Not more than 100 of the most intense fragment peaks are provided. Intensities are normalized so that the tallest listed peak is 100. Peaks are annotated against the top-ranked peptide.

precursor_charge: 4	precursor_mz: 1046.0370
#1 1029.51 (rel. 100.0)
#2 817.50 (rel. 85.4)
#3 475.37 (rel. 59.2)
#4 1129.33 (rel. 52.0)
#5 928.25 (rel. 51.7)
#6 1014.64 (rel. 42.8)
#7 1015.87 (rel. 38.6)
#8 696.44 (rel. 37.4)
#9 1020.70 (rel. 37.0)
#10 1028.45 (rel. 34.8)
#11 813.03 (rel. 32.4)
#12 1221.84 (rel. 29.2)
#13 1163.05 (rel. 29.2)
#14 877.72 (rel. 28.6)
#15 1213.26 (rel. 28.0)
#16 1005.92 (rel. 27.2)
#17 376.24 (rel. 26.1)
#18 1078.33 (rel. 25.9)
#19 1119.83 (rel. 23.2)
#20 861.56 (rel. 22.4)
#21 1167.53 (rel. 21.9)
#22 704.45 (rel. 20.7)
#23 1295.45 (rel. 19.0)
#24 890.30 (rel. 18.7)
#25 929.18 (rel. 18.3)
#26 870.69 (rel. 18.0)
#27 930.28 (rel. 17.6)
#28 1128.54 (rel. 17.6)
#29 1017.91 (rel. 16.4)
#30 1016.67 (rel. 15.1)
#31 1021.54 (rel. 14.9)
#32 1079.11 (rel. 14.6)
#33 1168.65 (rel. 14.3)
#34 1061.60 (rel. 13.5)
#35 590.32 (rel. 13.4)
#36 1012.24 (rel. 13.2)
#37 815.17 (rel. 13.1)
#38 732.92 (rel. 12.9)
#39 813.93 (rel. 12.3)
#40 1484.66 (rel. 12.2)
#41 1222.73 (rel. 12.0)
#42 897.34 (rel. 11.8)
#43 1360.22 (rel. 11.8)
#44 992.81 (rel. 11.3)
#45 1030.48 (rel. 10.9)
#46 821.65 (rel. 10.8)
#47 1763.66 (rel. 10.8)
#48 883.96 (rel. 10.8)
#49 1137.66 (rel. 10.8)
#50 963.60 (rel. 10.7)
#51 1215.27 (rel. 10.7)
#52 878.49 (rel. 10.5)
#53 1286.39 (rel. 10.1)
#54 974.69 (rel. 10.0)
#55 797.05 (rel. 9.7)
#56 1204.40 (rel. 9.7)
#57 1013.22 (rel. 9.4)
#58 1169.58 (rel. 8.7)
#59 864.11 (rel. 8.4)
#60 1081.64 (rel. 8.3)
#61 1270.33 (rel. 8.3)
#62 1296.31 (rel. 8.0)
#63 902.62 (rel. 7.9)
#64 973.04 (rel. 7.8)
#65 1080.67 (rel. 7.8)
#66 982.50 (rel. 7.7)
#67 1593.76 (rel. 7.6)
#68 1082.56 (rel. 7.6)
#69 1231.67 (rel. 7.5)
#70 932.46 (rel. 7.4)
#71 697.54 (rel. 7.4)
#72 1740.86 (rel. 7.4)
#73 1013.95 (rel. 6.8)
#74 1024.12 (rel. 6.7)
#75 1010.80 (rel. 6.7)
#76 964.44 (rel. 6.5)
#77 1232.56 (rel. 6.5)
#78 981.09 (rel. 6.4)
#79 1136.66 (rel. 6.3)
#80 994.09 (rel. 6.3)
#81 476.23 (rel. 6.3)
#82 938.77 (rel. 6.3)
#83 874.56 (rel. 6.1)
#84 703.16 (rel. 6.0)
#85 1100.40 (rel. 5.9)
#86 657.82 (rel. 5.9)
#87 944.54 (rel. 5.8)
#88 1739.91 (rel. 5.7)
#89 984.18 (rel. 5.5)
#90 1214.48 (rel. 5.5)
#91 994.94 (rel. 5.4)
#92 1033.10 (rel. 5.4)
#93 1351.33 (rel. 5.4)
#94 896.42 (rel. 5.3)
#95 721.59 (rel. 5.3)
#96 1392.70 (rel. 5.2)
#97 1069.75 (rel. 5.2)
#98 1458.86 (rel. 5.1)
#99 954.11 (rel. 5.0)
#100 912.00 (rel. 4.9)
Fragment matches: {"376.24": "y1", "657.82": "y10^2+", "813.03": "y14^2+", "877.72": "y15^2+", "928.25": "y16^2+", "1020.70": "y18^2+", "1078.33": "y19^2+", "1128.54": "y20^2+", "1221.84": "y21^2+", "1295.45": "y22^2+", "864.11": "y22^3+", "696.44": "b6", "1080.67": "b10", "1167.53": "b11", "1392.70": "b13", "797.05": "b15^2+", "1739.91": "b16", "1013.95": "b18^2+", "1270.33": "b23-H2O^2+", "697.54": "b6 13C", "1168.65": "b11 13C", "1740.86": "b16 13C"}
Candidate: (tmt)-AGLGPAPGTESPQAEFWTDGQTEPAAAGLGVETERPK(tmt), 0.90
Mods: a TMT 6/10/11-plex tag on the N-terminus and a TMT 6/10/11-plex tag on K37; Share of listed intensity explained: 26%; Bonds covered: 14 of 36; Neutral mass: 4180.119 Da

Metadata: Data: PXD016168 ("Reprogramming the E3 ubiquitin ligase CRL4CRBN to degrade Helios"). The sample was prepared from Homo sapiens. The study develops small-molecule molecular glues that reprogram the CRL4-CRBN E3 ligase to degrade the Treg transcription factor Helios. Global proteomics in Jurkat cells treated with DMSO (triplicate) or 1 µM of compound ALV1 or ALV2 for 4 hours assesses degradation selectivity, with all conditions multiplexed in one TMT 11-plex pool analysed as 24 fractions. Sample details: run type: fraction series; strain: Jurkat; material: cells; health: T-cell acute lymphoblastic leukemia cell line; time: 4 hours; tmt channels: vehicle (DMSO) x3, ALV1 1 µM, ALV2 1 µM; fraction: 7. Digestion was done with trypsin. Tandem mass spectra were obtained on Orbitrap Fusion Lumos by means of CID fragmentation. MS2 resolution: low (0.5 m/z tolerance).